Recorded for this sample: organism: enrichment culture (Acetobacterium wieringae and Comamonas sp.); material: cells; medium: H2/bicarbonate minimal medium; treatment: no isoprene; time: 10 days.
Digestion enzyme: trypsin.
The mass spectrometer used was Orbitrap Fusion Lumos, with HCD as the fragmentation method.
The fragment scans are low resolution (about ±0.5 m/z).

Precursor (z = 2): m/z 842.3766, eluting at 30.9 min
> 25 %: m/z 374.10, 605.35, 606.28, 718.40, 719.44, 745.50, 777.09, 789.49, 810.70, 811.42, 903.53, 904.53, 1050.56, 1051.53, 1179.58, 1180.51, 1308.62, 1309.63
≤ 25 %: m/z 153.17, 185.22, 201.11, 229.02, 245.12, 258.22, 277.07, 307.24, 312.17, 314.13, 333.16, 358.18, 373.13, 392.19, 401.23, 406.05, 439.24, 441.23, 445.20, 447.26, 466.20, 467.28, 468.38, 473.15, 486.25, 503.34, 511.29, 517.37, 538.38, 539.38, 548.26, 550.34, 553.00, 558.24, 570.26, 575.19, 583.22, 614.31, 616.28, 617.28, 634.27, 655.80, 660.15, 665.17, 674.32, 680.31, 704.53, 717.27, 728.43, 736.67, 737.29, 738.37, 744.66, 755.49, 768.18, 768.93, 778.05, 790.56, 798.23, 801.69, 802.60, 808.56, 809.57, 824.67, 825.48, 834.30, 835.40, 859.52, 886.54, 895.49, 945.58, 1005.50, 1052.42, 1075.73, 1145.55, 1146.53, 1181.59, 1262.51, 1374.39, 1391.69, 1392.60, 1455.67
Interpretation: MPM[+15.9949]EEFNAIGTNTGR (very likely)
Elemental formula: C69H110N20O25S2
Mass error: -0.4 ppm
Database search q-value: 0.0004
Peak annotations: 201.11 a2; 229.02 b2; 333.16 y3; 358.18 b3-H2O; 447.26 y4; 548.26 y5; 605.35 y6; 606.28 y6 13C; 616.28 b5-H2O; 634.27 b5; 718.40 y7; 719.44 y7 13C; 728.43 y13²⁺; 777.09 y14²⁺; 789.49 y8; 790.56 y8 13C; 895.49 b7; 903.53 y9; 904.53 y9 13C; 1050.56 y10; 1051.53 y10 13C; 1179.58 y11; 1180.51 y11 13C; 1308.62 y12; 1309.63 y12 13C; 1455.67 y13